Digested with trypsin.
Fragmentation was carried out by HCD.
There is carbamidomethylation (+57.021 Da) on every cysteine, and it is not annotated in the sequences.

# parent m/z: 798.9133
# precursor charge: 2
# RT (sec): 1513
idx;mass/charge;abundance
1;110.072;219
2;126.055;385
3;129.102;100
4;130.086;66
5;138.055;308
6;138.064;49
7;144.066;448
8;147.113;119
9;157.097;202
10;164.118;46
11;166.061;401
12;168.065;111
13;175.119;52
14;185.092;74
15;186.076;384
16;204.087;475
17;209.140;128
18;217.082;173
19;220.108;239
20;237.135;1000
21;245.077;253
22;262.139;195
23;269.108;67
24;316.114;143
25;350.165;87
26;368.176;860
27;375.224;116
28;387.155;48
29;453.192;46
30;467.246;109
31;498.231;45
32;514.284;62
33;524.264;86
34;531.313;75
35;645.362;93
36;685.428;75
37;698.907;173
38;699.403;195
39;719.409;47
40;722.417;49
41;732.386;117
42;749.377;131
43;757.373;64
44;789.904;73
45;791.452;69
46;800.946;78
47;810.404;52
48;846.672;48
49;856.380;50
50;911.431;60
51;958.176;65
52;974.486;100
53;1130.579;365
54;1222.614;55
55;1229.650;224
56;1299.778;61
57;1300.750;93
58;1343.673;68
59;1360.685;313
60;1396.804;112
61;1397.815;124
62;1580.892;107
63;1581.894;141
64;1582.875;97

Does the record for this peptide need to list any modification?
No modifications to list.

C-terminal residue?
Lysine, symbol K.

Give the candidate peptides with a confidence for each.
VHMVGVNQSNGVIDK 99%

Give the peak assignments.
ion	m/z
Imm-H	110.072
y(1)-H2O+	129.102
y(1)-NH3+	130.086
y(1)+	147.113
VG internal	157.097
a(2)+	209.140
b(2)+	237.135
y(2)+	262.139
HM internal	269.108
b(3)-H2O+	350.165
b(3)+	368.176
y(3)+	375.224
b(4)+	467.246
y(5)-NH3+	514.284
b(5)+	524.264
y(5)+	531.313
y(6)+	645.362
y(7)+	732.386
y(14)++	749.377
precursor-H2O++	789.904
y(9)+	974.486
y(11)+	1130.579
b(12)+	1222.614
y(12)+	1229.650
y(13)-NH3+	1343.673
y(13)+	1360.685

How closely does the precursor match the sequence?
Calc. m/z 798.9118, error +1.9 ppm.